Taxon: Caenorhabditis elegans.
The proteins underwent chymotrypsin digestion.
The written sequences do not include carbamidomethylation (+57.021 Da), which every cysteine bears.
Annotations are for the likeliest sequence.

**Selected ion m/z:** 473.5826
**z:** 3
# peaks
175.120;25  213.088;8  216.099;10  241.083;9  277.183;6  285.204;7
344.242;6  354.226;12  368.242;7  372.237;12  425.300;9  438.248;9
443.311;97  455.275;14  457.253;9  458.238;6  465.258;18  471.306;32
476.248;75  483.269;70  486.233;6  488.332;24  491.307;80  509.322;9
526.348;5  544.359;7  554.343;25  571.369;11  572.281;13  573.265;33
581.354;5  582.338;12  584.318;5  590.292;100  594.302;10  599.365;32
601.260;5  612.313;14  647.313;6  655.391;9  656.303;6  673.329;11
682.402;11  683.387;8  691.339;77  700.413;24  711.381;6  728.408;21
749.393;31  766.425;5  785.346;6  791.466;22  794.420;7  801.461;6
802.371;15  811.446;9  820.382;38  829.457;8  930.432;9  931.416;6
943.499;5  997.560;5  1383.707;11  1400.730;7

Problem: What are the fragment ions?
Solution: 175.120: y1 | 476.248: y4 | 590.292: y5 | 691.339: y6 | 820.382: y7 | 285.204: b2 | 372.237: b3 | 471.306: b4 | 599.365: b5 | 728.408: b6 | 829.457: b7 | 943.499: b8 | 458.238: y4-H2O | 572.281: y5-H2O | 573.265: y5-NH3 | 673.329: y6-H2O | 802.371: y7-H2O | 930.432: y8-H2O | 931.416: y8-NH3 | 354.226: b3-H2O | 581.354: b5-H2O | 582.338: b5-NH3 | 711.381: b6-NH3 | 811.446: b7-H2O | 344.242: a3 | 443.311: a4 | 571.369: a5 | 700.413: a6 | 801.461: a7 | 216.099: internal-TN

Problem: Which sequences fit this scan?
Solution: RKSVQETNTEAR - 0.99